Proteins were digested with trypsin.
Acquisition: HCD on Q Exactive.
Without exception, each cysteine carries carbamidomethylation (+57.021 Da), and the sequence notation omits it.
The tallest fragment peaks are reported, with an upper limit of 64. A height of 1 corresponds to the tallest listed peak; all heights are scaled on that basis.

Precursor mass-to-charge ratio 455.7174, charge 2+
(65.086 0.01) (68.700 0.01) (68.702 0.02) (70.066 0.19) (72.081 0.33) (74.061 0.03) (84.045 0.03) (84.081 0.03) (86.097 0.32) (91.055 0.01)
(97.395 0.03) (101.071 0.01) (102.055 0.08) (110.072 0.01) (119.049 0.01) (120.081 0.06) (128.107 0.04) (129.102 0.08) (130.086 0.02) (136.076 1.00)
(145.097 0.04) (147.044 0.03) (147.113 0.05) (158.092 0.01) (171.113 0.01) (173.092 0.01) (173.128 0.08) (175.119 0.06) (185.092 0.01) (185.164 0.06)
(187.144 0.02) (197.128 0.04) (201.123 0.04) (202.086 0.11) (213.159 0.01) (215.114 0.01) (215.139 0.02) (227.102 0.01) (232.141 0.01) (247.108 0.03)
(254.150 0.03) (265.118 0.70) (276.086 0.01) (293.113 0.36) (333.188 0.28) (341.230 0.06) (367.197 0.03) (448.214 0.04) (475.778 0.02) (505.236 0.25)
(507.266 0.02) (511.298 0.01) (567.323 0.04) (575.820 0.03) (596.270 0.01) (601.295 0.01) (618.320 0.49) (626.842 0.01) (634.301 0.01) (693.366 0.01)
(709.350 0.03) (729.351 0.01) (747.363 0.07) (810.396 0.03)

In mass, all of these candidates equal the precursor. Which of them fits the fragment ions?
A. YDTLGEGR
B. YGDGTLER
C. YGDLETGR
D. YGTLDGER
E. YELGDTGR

Chosen: E (YELGDTGR). Matched b and y ions per candidate: 3 for A, 2 for B, 4 for C, 2 for D and 8 for E.

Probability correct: 99%
Assignments:
mz,ion
175.119,y1
232.141,y2
333.188,y3
448.214,y4
505.236,y5
618.320,y6
747.363,y7
293.113,b2
158.092,y1-NH3
215.114,y2-NH3
601.295,y6-NH3
729.351,y7-H2O
265.118,a2
171.113,int LG
74.061,immonium T
84.045,immonium E-H2O
86.097,immonium L/I
102.055,immonium E
136.076,immonium Y